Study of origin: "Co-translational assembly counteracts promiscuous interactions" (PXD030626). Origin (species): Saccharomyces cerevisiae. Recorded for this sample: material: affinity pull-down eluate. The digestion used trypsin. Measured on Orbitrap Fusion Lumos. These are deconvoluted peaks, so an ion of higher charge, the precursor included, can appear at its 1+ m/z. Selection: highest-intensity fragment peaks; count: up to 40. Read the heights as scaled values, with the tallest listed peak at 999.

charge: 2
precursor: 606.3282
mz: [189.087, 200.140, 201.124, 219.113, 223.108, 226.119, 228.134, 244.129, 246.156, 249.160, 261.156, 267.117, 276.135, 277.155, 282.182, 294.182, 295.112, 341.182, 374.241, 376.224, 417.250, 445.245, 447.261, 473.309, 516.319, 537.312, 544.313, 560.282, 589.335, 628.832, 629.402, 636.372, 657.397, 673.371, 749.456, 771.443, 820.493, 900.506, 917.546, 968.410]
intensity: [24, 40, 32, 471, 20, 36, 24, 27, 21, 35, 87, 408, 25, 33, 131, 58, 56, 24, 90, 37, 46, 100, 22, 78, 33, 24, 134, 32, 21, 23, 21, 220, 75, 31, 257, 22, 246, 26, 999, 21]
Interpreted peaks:
internal LN-CO: 200.140
internal LN: 228.134
y2-NH3: 244.129
internal IY-CO: 249.160
y2: 261.156
a2: 267.117
internal IY: 277.155
internal PAI: 282.182
b2: 295.112
y3: 374.241
internal IYV: 376.224
internal PAIY: 445.245
internal AIYV: 447.261
y4: 473.309
internal PAIYV: 544.313
y5: 636.372
internal PAIYVL: 657.397
y6: 749.456
y7: 820.493
y8: 917.546
Rank 1: YMPAIYVLNK
Estimated probability: 99%
Modifications: none | Elemental formula: C58H90N12O14S | Bond coverage: 7 of 9 | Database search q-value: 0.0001 | Protein match: Ribosome-interacting GTPase 1 (RBG1, P39729) | Neutral mass: 1210.642 Da | Stretches of unproven order: Y1-M2, N9-K10